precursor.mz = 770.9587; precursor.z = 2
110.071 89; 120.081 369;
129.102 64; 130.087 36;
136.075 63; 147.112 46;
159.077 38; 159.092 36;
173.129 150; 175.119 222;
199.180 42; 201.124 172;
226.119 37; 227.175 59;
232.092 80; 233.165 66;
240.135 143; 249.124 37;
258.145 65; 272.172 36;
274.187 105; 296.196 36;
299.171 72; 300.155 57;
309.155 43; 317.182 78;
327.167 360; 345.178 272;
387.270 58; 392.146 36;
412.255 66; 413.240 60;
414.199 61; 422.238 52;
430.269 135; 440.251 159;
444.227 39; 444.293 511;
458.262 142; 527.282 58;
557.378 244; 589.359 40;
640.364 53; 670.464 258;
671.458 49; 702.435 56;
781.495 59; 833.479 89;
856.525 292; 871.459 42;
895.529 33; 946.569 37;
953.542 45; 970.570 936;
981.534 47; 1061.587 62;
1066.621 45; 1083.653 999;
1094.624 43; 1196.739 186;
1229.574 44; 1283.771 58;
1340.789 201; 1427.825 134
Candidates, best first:
* ISGSILNE(+57.02)LIGLVR | 0.90
Mods: carbamidomethylation on E8 | Elemental formula: C68H121N19O21 | Backbone bonds with an ion: 13 of 13 | Protein match: Cullin-associated NEDD8-dissociated protein 1 (CAND1, Q86VP6) | Protein's organism: Homo sapiens
Matched peaks:
m/z 1083.65: y9
m/z 970.57: y8
m/z 444.29: y4
m/z 327.17: b4-H2O
m/z 856.53: y7
m/z 345.18: b4
m/z 670.46: y6
m/z 557.38: y5
m/z 175.12: y1
m/z 1340.79: y12
m/z 1196.74: y10
m/z 201.12: b2
m/z 440.25: b5-H2O
m/z 173.13: a2
m/z 240.14: b3-H2O
m/z 458.26: b5
m/z 430.27: a5
m/z 1427.83: y13
m/z 274.19: y2
m/z 232.09: internal SGS
m/z 317.18: a4
m/z 258.15: b3
m/z 414.20: internal LNE(+57.02)
m/z 413.24: internal E(+57.02)LI
m/z 227.18: internal IL
m/z 387.27: y3
m/z 1283.77: y11
m/z 527.28: internal ILNE(+57.02)
m/z 300.16: internal E(+57.02)L
m/z 1066.62: y9-NH3
m/z 953.54: y8-NH3
m/z 199.18: internal IL-CO
m/z 871.46: b8

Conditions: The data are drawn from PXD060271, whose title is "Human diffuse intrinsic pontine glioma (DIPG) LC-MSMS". Taxonomy: Homo sapiens. Whole cell lysates pulled down with anti-Flag affinity gel; eluates run on SDS-PAGE, Coomassie-stained, all bands excised and in-gel digested; LC-MS/MS on Q Exactive HF; proteins searched against human UniProt at 1% FDR. The sample: material: cells; extract: anti-Flag immunoprecipitation. Proteolysis: trypsin. Fragmentation was carried out by HCD, with Q Exactive HF as the instrument.